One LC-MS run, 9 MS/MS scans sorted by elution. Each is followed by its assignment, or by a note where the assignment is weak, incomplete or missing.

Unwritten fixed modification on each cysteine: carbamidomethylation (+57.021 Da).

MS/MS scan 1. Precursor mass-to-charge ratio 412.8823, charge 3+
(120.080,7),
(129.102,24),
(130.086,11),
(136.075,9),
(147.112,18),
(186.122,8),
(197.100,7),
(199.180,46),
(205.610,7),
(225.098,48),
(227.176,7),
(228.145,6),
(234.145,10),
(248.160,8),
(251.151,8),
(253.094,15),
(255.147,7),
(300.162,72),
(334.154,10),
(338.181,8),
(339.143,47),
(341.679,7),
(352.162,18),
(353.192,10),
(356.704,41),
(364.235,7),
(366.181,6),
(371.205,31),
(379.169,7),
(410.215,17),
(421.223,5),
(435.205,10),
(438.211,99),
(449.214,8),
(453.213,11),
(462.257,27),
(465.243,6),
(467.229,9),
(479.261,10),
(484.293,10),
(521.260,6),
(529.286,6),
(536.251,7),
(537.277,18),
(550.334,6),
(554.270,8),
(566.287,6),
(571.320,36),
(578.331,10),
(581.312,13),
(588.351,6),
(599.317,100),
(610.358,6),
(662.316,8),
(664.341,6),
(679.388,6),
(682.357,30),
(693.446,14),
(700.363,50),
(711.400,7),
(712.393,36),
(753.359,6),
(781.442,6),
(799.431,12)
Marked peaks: 129.102 is y1-H2O, 130.086 is y1-NH3, 147.112 is y1, 197.100 is a2, 225.098 is b2, 234.145 is y2, 338.181 is internal SLH, 339.143 is b3, 341.679 is y6-H2O++, 353.192 is y3-H2O, 371.205 is y3, 410.215 is a4, 438.211 is b4, 467.229 is internal ESLH, 484.293 is y4, 537.277 is b5, 571.320 is y5, 682.357 is y6-H2O, 700.363 is y6, 753.359 is b7, 799.431 is y7
Proposed sequence: SHNVVESLHSK (99%)
Chemical formula: C52H85N17O18; Bonds covered: 9 of 10; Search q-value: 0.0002
Another precursor seems to contribute: LLHDVTK (2+, m/z 413.25): 227.176 is b2, 248.160 is y2, 364.235 is b3, 462.257 is y4, 479.261 is b4, 578.331 is b5, 599.317 is y5

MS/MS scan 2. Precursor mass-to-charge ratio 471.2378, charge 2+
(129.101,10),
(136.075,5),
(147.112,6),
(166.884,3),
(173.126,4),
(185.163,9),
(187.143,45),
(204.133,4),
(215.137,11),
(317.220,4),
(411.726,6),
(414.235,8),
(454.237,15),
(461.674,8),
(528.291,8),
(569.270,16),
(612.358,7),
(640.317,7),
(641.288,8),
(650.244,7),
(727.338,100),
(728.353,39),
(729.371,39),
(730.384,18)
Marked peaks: 136.075 is immonium Y, 187.143 is a2, 215.137 is b2, 569.270 is y5, 640.317 is y6, 727.338 is y7
Proposed sequence: TLSASGSYR (90%)
Chemical formula: C39H64N12O15; Bonds covered: 3 of 8; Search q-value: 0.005

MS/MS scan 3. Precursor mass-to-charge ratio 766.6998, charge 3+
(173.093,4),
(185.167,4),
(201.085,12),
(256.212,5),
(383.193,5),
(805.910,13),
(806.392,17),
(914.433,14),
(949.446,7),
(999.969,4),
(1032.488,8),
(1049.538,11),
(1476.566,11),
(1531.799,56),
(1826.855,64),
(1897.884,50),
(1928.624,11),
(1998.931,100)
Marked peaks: 173.093 is a2, 201.085 is b2, 383.193 is b4-H2O, 949.446 is y17++, 999.969 is y18++, 1826.855 is y16, 1897.884 is y17, 1998.931 is y18
Proposed sequence: EAVTASEGEDDVHLEADNIRK (60%); or other (40%)

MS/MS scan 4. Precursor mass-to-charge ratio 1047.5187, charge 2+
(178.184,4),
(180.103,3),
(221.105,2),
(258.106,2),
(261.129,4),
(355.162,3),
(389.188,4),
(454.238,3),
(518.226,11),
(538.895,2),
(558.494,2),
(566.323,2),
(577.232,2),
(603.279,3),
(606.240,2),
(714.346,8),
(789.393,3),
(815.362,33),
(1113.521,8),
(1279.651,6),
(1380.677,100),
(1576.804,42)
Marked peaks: 258.106 is internal QE, 261.129 is b2, 355.162 is internal QEP, 389.188 is b3, 518.226 is b4, 603.279 is y5, 714.346 is b6, 815.362 is y7, 1113.521 is y10, 1279.651 is b12, 1380.677 is y13, 1576.804 is y15
Proposed sequence: LM[+15.9949]QEPVPGINAIPDENNAR (90%)
Chemical formula: C88H144N26O31S; Bonds covered: 7 of 18; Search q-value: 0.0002; Protein match: Ubiquitin-conjugating enzyme E2 N (ben, P35128); Position in protein: 15-33

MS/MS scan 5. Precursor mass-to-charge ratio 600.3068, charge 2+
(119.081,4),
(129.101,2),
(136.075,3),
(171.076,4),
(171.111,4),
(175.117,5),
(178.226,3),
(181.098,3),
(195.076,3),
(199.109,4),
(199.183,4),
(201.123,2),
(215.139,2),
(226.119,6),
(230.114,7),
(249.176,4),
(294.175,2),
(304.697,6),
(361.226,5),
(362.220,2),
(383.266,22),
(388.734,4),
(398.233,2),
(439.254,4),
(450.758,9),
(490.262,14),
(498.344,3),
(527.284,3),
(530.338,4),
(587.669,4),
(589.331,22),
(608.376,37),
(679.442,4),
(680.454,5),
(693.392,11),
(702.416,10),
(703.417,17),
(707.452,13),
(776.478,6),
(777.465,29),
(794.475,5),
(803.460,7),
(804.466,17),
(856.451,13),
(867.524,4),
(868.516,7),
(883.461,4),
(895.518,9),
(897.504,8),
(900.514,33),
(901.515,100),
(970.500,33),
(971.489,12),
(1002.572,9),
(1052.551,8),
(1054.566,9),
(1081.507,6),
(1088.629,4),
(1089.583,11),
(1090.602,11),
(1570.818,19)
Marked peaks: 136.075 is immonium Y, 175.117 is y1, 230.114 is b2, 530.338 is y4, 693.392 is y5, 856.451 is y6, 970.500 is y7
Proposed sequence: TQNYYEILR (90%)
Chemical formula: C54H82N14O17; Bonds covered: 5 of 8; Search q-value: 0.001; Protein match: Medium-chain acyl-CoA ligase ACSF2, mitochondrial (Acsf2, Q9VMR6); Position in protein: 158-166

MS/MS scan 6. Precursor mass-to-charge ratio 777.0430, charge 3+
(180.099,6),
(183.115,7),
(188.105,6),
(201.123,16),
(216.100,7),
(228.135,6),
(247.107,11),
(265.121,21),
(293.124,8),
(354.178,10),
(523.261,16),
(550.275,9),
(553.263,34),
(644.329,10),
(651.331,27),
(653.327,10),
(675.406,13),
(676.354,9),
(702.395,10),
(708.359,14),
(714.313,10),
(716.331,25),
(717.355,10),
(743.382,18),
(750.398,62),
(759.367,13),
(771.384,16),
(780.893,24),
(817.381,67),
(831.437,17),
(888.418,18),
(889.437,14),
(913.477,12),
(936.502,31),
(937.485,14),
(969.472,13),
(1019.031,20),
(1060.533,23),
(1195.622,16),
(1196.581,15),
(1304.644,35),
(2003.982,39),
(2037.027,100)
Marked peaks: 183.115 is b2-H2O, 201.123 is b2, 702.395 is y5, 771.384 is y13-H2O++, 831.437 is y6, 888.418 is y15++, 1060.533 is y8, 1304.644 is y10
Proposed sequence: ISPQQSEPGTPM[+15.9949]TQEWVEIR (90%)
Chemical formula: C100H157N27O35S; Bonds covered: 6 of 19; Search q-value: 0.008

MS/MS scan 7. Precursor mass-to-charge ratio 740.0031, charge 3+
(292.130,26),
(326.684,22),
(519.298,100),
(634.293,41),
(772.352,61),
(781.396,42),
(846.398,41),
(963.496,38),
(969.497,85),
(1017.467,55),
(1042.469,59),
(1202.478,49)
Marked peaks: 519.298 is y4, 772.352 is b7, 781.396 is y6, 1042.469 is y9
Proposed sequence: GKPEVTCPFCSSSFDPQFK (60%); or other (40%)

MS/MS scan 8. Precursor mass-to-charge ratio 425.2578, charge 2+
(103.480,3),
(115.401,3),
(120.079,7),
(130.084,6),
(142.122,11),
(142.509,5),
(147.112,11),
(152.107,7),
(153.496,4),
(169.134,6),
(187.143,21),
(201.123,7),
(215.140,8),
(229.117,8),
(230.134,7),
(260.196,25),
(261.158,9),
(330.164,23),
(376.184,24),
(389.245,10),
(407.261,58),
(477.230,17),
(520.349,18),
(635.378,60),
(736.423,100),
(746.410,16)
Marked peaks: 120.079 is immonium F, 147.112 is y1, 187.143 is a2, 201.123 is internal DI-CO, 215.140 is b2, 229.117 is internal DI, 260.196 is y2, 261.158 is internal IF, 330.164 is b3, 376.184 is internal DIF, 407.261 is y3, 477.230 is internal TDIF, 520.349 is y4, 635.378 is y5, 736.423 is y6
Proposed sequence: LTDIFLK (99%)
Chemical formula: C41H68N8O11; Bonds covered: 6 of 6; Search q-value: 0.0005; Protein match: LD07294p (Tap42, Q9VJZ5); Position in protein: 14-20

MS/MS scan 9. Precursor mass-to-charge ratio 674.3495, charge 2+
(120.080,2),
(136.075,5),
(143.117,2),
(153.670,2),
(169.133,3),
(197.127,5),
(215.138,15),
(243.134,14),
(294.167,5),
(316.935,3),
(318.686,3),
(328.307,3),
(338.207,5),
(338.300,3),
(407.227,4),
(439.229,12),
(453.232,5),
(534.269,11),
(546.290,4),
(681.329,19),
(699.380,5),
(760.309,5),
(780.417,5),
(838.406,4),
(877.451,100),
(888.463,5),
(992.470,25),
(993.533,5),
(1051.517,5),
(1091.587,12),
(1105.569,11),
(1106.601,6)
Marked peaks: 120.080 is immonium F, 169.133 is internal PV-CO, 197.127 is internal PV, 215.138 is a2, 243.134 is b2, 338.207 is b3-H2O, 439.229 is y8++, 453.232 is b4-H2O, 534.269 is y5, 681.329 is y6, 877.451 is y8, 992.470 is y9, 1105.569 is y10
Proposed sequence: ELLDPVFTGNSR (90%)
Chemical formula: C59H94N16O20; Bonds covered: 5 of 11; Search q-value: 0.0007; Protein match: Proteasome inhibitor PI31 subunit (PI31, Q9V637); Position in protein: 148-159

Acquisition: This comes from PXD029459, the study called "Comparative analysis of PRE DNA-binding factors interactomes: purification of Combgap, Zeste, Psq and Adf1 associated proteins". Sample species: Drosophila melanogaster. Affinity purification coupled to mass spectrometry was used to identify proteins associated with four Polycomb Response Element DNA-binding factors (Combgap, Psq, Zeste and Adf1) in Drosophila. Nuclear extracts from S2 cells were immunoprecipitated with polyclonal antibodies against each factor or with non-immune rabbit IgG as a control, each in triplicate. Proteolysis: trypsin. Measured on Orbitrap Fusion Lumos.